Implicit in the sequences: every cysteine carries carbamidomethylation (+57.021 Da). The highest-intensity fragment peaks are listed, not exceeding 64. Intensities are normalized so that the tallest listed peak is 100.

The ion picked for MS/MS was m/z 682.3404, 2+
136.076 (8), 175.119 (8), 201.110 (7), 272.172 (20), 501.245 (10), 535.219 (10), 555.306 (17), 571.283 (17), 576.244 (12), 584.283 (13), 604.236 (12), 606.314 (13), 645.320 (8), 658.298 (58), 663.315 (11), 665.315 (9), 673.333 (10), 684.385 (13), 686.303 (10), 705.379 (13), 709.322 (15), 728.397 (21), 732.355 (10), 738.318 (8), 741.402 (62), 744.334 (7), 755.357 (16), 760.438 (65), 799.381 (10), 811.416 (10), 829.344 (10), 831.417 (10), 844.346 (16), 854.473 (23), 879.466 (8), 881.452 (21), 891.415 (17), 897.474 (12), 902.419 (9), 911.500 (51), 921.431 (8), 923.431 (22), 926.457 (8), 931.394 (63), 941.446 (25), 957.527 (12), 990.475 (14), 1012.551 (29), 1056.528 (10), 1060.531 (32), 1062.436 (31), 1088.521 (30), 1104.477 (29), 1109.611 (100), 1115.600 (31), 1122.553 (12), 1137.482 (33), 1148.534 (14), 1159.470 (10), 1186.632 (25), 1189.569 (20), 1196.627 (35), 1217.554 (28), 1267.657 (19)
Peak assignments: y6 (760.438); b5 (604.236); b7 (829.344); b9 (1104.477); b10 (1217.554); a5 (576.244); a10 (1189.569); precursor-H2O²⁺ (673.333); immonium Y (136.076)
Assignment: SDYTHPQQFLK - 90%
Calculated monoisotopic mass: 1362.6568 Da; Explained intensity: 15%; Protein's organism: Toxoplasma gondii; Measured neutral mass: 1362.666 Da; Residues whose order the peaks leave open: S1-H5, P6-Q7, Q8-F9

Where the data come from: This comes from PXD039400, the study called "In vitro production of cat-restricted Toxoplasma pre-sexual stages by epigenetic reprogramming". Species in the dataset: Homo sapiens and Toxoplasma gondii RH. Recorded for this sample: strain: RH AP2XII-1 mAID / AP2XI-2 mAID; material: infected human foreskin fibroblast cells; genotype: AP2XII-1 and AP2XI-2 conditional double knockdown (auxin-inducible degron); treatment: indole-3-acetic acid (AP2 depletion); time: 48 h; medium: DMEM with 10% fetal bovine serum. Protein digestion was performed with trypsin. Tandem mass spectra were obtained on Q Exactive HF.